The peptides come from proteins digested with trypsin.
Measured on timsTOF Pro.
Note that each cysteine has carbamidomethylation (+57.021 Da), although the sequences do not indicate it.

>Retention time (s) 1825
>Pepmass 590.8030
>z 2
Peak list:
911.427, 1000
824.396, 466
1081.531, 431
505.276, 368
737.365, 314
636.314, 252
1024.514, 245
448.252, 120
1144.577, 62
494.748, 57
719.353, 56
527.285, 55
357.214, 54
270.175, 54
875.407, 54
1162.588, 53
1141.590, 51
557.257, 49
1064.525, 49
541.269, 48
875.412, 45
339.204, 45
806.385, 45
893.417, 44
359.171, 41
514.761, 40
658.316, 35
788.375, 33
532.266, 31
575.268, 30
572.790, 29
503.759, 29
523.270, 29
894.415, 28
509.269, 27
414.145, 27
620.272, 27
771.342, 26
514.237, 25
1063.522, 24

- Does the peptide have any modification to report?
  The answer is no.

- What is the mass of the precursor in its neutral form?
  By the relation M = (m/z − 1.00728) × 2, M is 1179.591 Da.

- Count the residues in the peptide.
  Length: 12 residues.

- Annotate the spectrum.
  b4-H2O = 339.204, b4 = 357.214, internal-GPGF = 359.171, y4 = 448.252, y10-H2O(2+) = 503.759, y5 = 505.276, b6-H2O = 527.285, y11-H2O(2+) = 532.266, y11(2+) = 541.269, y6 = 636.314, b7-H2O = 658.316, y7-H2O = 719.353, y7 = 737.365, y8-H2O = 806.385, y8 = 824.396, y9-H2O = 893.417, y9-H2O isotope = 894.415, y9 = 911.427, y10 = 1024.514, y11-H2O = 1063.522, y11 = 1081.531

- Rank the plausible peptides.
  VGLSSTMGPGFK
Certainty: firm

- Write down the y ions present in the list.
  y4, y5, y6, y7, y8, y9, y10 and y11.

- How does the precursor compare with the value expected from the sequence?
  From the calculated m/z, 590.8052, an error of -3.7 ppm follows.

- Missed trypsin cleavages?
  There are none.

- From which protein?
  Large ribosomal subunit protein uL1 (rplA, B8H0P3), residues 210 to 221.